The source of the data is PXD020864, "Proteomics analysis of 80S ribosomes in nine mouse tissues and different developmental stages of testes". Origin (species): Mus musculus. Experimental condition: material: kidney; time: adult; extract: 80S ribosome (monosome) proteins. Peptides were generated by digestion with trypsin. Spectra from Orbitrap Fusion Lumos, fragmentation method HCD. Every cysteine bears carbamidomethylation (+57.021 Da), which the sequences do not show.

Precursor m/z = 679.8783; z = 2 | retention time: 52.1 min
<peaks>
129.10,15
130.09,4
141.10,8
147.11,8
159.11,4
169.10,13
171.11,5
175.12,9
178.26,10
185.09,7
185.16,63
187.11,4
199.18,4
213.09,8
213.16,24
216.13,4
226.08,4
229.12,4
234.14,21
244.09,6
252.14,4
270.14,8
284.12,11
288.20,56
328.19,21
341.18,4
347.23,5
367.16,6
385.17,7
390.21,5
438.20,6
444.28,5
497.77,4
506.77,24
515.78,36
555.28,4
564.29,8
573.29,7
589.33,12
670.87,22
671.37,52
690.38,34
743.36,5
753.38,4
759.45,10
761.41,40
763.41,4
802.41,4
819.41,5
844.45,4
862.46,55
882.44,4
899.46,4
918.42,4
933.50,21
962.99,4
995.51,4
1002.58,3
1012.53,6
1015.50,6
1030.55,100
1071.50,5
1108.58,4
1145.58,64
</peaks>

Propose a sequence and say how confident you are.
QDLDKGLELISK
Confidence: confident, 99%

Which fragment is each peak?
147.11 [y1], 234.14 [y2], 347.23 [y3], 444.28 [y8++], 1002.58 [y9], 244.09 [b2], 1012.53 [b9], 506.77 [b9++], 129.10 [y1-H2O], 130.09 [y1-NH3], 216.13 [y2-H2O], 226.08 [b2-H2O], 753.38 [b7-NH3], 995.51 [b9-NH3], 497.77 [b9-H2O++], 1108.58 [b10-NH3], 670.87 [p-H2O++], 671.37 [p-NH3++]
Apparently also in the isolation window: VIDPATATSVDLR/2 at m/z 679.37, with 175.12 [y1], 213.16 [b2], 288.20 [y2], 328.19 [b3], 589.33 [y5], 690.38 [y6], 761.41 [y7], 862.46 [y8], 933.50 [y9], 1030.55 [y10], 1145.58 [y11]